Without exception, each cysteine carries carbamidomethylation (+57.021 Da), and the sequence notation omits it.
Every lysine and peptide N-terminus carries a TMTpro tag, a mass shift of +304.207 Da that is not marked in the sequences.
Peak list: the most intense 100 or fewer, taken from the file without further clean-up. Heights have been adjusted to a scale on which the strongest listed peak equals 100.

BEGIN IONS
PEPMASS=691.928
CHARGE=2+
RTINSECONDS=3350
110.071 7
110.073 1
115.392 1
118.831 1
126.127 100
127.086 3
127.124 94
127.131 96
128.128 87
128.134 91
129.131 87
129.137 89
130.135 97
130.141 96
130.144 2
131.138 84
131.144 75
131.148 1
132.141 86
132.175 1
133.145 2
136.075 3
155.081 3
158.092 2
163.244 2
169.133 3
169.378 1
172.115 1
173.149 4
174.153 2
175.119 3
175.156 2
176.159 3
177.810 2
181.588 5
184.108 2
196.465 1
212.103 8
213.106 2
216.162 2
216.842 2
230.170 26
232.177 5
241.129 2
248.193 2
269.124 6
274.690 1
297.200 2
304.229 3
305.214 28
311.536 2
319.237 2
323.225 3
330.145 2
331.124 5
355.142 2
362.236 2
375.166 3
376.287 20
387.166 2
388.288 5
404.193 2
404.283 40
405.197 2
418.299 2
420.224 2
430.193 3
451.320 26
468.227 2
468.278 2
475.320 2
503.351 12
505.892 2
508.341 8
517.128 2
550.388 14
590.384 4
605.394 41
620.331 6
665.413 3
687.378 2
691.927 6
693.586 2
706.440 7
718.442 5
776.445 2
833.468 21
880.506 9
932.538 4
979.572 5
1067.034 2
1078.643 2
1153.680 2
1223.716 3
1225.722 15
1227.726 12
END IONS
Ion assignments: y1 = 451.320, y2 = 550.388, y3 = 665.413, y5 = 880.506, y6 = 979.572, b1 = 404.283, b2 = 503.351, b3 = 590.384, b4 = 718.442, b5 = 833.468, b6 = 932.538, y4-NH3 = 776.445, a1 = 376.287, precursor 2+ = 691.927, internal SQD = 331.124, internal VSQD = 430.193, tag ion = 305.214, tag reporter = 126.127, tag reporter = 127.124, tag reporter = 127.131, tag reporter = 128.128, tag reporter = 128.134, tag reporter = 129.131, tag reporter = 129.137, tag reporter = 130.135, tag reporter = 130.141, tag reporter = 130.144, tag reporter = 131.138, tag reporter = 131.144, tag reporter = 131.148, tag reporter = 132.141, tag reporter = 133.145
Best match: VVSQDVK, very high
PTMs: only the fixed ones; Calculated monoisotopic mass: 1381.8426 Da; Backbone bonds with an ion: 6 of 6; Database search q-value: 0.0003; Protein: TBC1 domain family member 8B (Tbc1d8b, A3KGB4); Location: 786-792; Protein's organism: Mus musculus; Precursor neutral mass: 1381.841 Da

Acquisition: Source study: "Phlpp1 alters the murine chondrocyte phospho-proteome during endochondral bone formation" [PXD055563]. Source species: Mus musculus. Sample details: material: chondrocytes; extract: total protein (unenriched); fraction: 06. Digestion: trypsin. Run on Orbitrap Fusion Lumos.